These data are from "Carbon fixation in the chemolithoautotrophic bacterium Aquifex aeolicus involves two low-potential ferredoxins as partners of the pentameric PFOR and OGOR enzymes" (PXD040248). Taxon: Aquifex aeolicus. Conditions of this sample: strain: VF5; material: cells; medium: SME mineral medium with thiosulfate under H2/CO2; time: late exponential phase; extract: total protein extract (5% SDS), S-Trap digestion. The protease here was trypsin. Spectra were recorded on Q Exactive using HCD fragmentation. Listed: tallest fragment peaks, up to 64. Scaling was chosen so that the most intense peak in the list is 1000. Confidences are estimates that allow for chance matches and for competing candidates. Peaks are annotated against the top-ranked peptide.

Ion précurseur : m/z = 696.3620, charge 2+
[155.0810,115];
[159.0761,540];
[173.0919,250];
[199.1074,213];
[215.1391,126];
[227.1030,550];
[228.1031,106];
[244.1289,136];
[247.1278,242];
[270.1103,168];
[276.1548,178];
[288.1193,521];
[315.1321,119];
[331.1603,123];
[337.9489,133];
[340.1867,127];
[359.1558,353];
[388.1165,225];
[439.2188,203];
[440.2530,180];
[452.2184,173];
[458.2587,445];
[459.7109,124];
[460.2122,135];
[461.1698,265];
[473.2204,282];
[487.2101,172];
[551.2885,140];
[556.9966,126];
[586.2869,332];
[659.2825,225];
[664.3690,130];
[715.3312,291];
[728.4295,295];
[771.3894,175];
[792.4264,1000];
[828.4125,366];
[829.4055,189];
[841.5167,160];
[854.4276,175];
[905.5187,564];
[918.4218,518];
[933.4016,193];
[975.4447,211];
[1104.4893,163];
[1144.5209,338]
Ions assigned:
155.08 → b2-H2O
173.09 → b2
270.11 → b3-H2O
288.12 → b3
315.13 → int(DAQ)
331.16 → a4
359.16 → b4
452.22 → y4
487.21 → b5
551.29 → y5
664.37 → y6
728.43 → y8-CH4SO
792.43 → y8
841.52 → y9-CH4SO
905.52 → y9
Proposed sequence: ATDAQIGALVM[Oxidation]GTK, secure, 99%
Molecular formula: C58H102N16O21S | Protein match: Anthranilate phosphoribosyltransferase (trpD, O66576) | Neutral mass: 1390.709 Da
Looks chimeric with: SAEEM[Oxidation]IEFYEK, 2+, precursor 696.30. Ions: b2 159.08, y2 276.15, y3 439.22, y4 586.29, y5 715.33, y6 828.41, y7 975.44, y8 1104.49